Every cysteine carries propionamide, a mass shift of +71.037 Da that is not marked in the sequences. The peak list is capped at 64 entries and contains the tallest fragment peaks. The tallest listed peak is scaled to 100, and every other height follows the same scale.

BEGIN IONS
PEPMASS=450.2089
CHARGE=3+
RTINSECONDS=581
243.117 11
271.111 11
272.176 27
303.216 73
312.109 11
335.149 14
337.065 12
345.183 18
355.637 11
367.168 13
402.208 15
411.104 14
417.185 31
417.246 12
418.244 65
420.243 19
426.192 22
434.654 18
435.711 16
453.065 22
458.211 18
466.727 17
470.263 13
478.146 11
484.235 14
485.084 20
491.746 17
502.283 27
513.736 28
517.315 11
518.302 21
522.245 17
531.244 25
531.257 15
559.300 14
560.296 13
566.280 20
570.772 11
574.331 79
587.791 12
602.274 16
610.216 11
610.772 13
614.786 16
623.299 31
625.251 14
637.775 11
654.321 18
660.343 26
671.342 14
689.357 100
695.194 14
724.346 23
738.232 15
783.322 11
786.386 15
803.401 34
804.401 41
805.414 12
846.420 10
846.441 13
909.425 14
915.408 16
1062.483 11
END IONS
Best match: GACHGQTGM(+15.99)FPR, probability 0.90
Chemical formula: C55H85N19O17S2
Monoisotopic mass: 1347.5812 Da
Mass error: +17.5 ppm
Share of listed intensity explained: 14%
Bonds covered: 6 of 11
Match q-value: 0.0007
From protein: Growth factor receptor-bound protein 2 (GRB2, P62993)
Position in protein: 196-207
Protein's organism: Homo sapiens
Measured neutral mass: 1347.605 Da
Order not fixed by the main ion series: G1-A2, C3-H4, G5-Q6, M9-F10, P11-R12
Assignments:
272.176	y2
566.280	y4
623.299	y5
724.346	y6
909.425	y8
610.772	y10++
625.251	b6
783.322	b8
402.208	y3-NH3
559.300	y5-CH4SO
637.775	y11-NH3++

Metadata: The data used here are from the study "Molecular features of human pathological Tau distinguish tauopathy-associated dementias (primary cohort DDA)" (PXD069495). organism=Homo sapiens. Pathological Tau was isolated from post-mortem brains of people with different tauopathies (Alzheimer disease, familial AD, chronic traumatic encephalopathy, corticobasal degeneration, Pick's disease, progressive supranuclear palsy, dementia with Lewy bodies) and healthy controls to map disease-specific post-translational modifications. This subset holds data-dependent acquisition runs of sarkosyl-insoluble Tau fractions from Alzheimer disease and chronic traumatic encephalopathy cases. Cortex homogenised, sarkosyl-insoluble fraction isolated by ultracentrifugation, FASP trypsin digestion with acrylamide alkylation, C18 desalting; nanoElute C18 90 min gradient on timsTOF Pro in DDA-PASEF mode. Sample details: material: cerebral cortex; clinical group: chronic traumatic encephalopathy; extract: sarkosyl-insoluble fraction. Proteins were proteolysed with trypsin. MS/MS acquired on timsTOF Pro.